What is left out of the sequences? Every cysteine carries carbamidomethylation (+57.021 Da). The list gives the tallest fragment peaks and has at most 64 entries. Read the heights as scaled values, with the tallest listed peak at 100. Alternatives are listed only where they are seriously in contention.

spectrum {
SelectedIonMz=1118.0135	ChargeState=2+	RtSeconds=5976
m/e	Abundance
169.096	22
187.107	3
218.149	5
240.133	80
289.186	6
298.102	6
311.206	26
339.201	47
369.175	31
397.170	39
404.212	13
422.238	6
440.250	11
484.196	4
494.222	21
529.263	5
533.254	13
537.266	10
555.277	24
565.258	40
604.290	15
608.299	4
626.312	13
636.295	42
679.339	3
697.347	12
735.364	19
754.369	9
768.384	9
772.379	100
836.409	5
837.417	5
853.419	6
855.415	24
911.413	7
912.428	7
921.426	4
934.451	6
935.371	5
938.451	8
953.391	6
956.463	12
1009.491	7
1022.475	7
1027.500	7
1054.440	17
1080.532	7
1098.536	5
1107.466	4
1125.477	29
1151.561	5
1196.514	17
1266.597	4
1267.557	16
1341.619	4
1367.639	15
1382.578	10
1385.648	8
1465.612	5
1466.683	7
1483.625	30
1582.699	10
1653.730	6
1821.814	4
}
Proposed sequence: QADVPAAVTDAAATT(+79.97)PAAEDAAK, 99%
Formula: C90H148N25O39P | Mass error: +0.9 ppm | Bonds covered: 16 of 22 | Protein's organism: Rattus norvegicus
Peak annotations:
ion	m/z
int PA	169.096
y2	218.149
int PAA	240.133
y3	289.186
b3-NH3	298.102
int VPAA	339.201
int PAAE	369.175
b4-NH3	397.170
y4	404.212
int PAAVT	440.250
b5-NH3	494.222
y5	533.254
int PAAVTD	555.277
b6-NH3	565.258
y6	604.290
b7-NH3	636.295
b8-NH3	735.364
y8-H2O	754.369
y8	772.379
b9-NH3	836.409
b9-NH3 13C	837.417
y9-H3PO4	855.415
y19++	911.413
y9	953.391
y10-H3PO4	956.463
b11-NH3	1022.475
y11-H3PO4	1027.500
y10	1054.440
y12-H3PO4	1098.536
y11-H2O	1107.466
y11	1125.477
y12	1196.514
y13	1267.557
y14	1382.578
y15-H3PO4	1385.648
y15-H2O	1465.612
y15	1483.625
y16	1582.699
y17	1653.730
y19	1821.814

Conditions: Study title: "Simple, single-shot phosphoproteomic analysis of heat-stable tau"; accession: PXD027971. The study's record names Macaca mulatta and Rattus norvegicus. enzyme=trypsin. The mass spectrometer used for acquisition was Q Exactive.